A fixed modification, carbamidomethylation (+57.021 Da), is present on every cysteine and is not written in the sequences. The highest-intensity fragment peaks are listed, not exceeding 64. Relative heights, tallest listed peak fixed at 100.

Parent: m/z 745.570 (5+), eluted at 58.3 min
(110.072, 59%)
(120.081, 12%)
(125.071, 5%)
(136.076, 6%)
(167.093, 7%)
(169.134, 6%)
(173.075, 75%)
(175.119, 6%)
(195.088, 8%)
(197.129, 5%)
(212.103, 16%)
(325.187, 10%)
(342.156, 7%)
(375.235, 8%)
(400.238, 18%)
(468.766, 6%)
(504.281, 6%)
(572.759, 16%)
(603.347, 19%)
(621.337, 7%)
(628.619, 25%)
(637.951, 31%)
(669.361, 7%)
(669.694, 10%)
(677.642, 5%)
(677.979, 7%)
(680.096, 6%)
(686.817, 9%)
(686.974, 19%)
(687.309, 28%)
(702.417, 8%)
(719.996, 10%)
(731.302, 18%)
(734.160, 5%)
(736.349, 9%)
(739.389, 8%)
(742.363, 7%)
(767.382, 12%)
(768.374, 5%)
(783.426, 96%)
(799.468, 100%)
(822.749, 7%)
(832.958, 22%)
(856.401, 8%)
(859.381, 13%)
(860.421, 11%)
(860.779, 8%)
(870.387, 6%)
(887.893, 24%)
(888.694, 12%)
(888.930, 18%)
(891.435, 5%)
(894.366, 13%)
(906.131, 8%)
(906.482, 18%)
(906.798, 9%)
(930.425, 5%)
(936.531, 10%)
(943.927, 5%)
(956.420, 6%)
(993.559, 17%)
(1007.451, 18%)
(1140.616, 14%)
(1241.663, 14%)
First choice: [+42.0106]-MLDSGADYLHLDVMDGHFVPNITFGHPVVESLR (0.90)
PTMs: acetylation on the N-terminus
Monoisotopic mass: 3722.7861 Da
Intensity explained: 55%
Bond coverage: 16 of 32
Residues whose order the peaks leave open: M1-L9, H10-L11, V13-D15, G16-F18, P20-I22, S31-L32
Assignments: immonium H (110.072); immonium F (120.081); immonium Y (136.076); GH-CO internal (167.093); VP-CO internal (169.134); y1 (175.119); GH internal (195.088); VP internal (197.129); PN internal (212.103); PNI internal (325.187); GHF internal (342.156); y3 (375.235); y7 2+ (400.238); y8 2+ (468.766); y4 (504.281); y5 (603.347); y11 2+ (621.337); y18 3+ (669.361); y18 3+ 13C (669.694); b12 2+ (687.309); y6 (702.417); y14 2+ (783.426); y7 (799.468); y22 3+ (822.749); y15 2+ (832.958); y24 3+ (906.131); y8 (936.531); y9 (993.559); y10 (1140.616); y11 (1241.663)

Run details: The biological material was derived from Homo sapiens. Digestion enzyme: trypsin. The fragmentation method was HCD.